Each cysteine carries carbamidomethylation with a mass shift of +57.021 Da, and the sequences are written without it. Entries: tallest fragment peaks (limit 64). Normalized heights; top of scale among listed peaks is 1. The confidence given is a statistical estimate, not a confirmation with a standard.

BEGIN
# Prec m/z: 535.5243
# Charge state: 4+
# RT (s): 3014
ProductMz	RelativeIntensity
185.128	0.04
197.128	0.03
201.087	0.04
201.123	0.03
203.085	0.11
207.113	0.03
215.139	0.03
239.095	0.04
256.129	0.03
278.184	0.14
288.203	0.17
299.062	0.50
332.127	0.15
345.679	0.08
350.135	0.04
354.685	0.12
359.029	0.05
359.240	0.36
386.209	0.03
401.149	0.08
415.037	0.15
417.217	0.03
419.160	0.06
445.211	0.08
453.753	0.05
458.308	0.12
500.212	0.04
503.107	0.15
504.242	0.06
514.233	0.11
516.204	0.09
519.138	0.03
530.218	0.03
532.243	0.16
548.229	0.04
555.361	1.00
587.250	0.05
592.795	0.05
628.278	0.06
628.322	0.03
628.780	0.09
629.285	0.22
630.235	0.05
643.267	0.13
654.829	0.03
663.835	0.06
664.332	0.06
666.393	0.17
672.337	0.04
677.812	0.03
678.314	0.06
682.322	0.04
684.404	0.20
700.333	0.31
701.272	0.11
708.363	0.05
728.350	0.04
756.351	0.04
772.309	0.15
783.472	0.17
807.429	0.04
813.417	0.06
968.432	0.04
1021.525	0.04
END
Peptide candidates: unassigned
Precursor neutral mass: 2138.068 Da

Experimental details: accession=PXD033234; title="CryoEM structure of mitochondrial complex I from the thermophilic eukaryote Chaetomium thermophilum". The sample is from Thermochaetoides thermophila. For digestion, trypsin was used. Instrument used: Orbitrap Fusion Lumos. Fragmentation used: HCD.